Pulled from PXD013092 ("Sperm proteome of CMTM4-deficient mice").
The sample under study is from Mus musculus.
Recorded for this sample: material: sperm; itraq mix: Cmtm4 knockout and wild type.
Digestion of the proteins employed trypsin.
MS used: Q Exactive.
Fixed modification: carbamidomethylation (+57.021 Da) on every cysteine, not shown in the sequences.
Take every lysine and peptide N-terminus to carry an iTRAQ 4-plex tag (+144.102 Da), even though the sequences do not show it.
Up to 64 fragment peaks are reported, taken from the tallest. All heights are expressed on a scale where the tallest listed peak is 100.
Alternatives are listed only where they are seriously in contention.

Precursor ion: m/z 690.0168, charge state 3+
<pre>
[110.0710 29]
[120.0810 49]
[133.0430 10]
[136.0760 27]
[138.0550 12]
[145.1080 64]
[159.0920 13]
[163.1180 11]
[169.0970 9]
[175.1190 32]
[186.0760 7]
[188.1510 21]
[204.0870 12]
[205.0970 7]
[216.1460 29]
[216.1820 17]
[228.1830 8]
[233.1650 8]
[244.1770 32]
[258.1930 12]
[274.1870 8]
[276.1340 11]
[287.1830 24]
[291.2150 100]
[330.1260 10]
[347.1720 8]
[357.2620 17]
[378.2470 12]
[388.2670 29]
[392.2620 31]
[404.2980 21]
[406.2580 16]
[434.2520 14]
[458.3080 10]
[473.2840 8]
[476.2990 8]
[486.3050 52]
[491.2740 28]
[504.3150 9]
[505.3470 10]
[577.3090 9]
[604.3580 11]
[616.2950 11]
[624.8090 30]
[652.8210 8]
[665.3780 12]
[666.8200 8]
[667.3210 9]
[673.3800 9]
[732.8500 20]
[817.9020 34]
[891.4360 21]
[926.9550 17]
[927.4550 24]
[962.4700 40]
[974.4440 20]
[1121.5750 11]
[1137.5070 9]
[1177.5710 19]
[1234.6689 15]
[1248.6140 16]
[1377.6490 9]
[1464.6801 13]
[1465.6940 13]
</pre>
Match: no reliable match
Neutral mass: 2067.029 Da